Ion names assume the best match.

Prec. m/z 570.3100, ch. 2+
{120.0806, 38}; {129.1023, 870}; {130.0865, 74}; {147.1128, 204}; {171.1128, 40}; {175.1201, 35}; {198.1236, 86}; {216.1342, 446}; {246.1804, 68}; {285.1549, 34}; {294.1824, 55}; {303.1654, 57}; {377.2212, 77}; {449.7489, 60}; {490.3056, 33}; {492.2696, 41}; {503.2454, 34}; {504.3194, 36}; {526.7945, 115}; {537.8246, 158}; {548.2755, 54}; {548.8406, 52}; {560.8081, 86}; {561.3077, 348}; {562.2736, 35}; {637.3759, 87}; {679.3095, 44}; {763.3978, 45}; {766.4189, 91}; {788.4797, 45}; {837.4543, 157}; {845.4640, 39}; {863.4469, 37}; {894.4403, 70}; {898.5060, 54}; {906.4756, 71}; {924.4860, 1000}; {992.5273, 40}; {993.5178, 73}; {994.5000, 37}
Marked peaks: y1 +K = 147.1128, y2 +V = 246.1804, y3 +M = 377.2212, y4 +L = 490.3056, y5 +F = 637.3759, y6 +E = 766.4189, y7 +A = 837.4543, y8 +S = 924.4860, y9++ +K = 526.7945, b2 +SK = 216.1342, b3 +S = 303.1654, b5 +AE = 503.2454, b7 +FL = 763.3978, b8 +M = 894.4403, y1-H2O = 129.1023, y1-NH3 = 130.0865, y8-H2O = 906.4756, b2-H2O = 198.1236, b3-H2O = 285.1549, prec-H2O++ = 561.3077, F immonium = 120.0806
Best candidate: SKSAEFLMVK
Match probability: 99%
Modified residues: none
Molecular formula: C51H86N12O15S
Monoisotopic mass: 1138.6056 Da
Explained intensity: 80%
Neutral mass: 1138.605 Da

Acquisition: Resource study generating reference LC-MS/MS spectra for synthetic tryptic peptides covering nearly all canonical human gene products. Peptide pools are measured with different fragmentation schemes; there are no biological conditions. Recorded for this sample: run type: standard. Fragmentation was carried out by HCD. No biological sample was used; the peptides were synthesised.